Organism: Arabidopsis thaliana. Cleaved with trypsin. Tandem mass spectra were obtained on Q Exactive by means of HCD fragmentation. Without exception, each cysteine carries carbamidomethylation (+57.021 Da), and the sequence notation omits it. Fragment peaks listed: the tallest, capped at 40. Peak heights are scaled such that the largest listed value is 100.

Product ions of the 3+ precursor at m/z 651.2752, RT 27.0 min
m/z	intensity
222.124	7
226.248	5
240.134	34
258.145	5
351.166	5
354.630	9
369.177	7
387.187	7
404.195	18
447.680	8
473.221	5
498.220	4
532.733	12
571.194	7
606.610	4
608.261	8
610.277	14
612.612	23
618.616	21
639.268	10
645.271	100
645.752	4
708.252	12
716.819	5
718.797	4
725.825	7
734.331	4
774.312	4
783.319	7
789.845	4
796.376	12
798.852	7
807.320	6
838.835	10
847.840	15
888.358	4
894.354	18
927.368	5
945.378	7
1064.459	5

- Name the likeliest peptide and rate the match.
  EKEEEQDGLSVHS(+79.97)PCK - very strong

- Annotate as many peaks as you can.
  240.134,b2-H2O
258.145,b2
354.630,y5++
369.177,b3-H2O
387.187,b3
404.195,y3
447.680,y7++
473.221,y4-H3PO4
498.220,b4-H2O
532.733,y9++
571.194,y4
608.261,y15+++
610.277,y5-H3PO4
618.616,parent-H3PO4+++
645.271,b5
708.252,y5
718.797,y12++
725.825,b13-H3PO4++
734.331,y13-H3PO4++
774.312,y13-H2O++
783.319,y13++
796.376,y7-H3PO4
798.852,y14-H3PO4++
807.320,y6
838.835,y14-H2O++
847.840,y14++
888.358,b7
894.354,y7
927.368,b8-H2O
945.378,b8
1064.459,y9